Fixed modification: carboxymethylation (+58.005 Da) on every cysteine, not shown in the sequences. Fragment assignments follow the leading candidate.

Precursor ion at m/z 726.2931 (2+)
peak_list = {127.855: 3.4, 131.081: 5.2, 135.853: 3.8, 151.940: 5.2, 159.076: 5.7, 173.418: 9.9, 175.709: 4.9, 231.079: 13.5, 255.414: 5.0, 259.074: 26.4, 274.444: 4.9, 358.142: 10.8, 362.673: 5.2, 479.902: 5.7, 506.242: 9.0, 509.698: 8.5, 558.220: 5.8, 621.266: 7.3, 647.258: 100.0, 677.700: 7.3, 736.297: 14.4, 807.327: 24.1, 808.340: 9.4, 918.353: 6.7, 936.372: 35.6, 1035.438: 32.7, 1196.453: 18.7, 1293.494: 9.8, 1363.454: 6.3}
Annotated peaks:
- y4+, 506.24
- y5+, 621.27
- y6+, 736.30
- y7+, 807.33
- y8+, 936.37
- y9+, 1035.44
- y10+, 1196.45
- y11+, 1293.49
- y11++, 647.26
- b2+, 159.08
- y8-H2O+, 918.35
- a2+, 131.08
- internal PC-CO, 231.08
- internal PC, 259.07
- internal PCV, 358.14
- internal PCVEA, 558.22
Shortlist:
1) SAPCVEADDAVCR	very strong, 99%
Chemical formula: C56H90N16O25S2; Error: +0.8 ppm; Explained intensity: 80%; Bond coverage: 8 of 12; Taxon: Homo sapiens; Residues whose order the peaks leave open: S1-A2, A10-R13

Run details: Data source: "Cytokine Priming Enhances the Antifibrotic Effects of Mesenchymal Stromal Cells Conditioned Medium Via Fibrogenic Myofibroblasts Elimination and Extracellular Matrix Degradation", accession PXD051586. Species: Homo sapiens. The study tests whether conditioned medium from human adipose-derived mesenchymal stromal cells promotes fibrosis resolution in vitro, and whether cytokine priming of the cells enhances this effect. The secreted proteome of resting and cytokine-primed stromal cell conditioned medium from four donors was profiled by label-free LC-MS/MS. Conditions of this sample: strain: adipose-derived mesenchymal stromal cells; material: conditioned medium; treatment: none (resting); extract: proteins retained on 3 kDa filter. The protein sample was treated with trypsin for digestion. The peptides were measured on Orbitrap Fusion.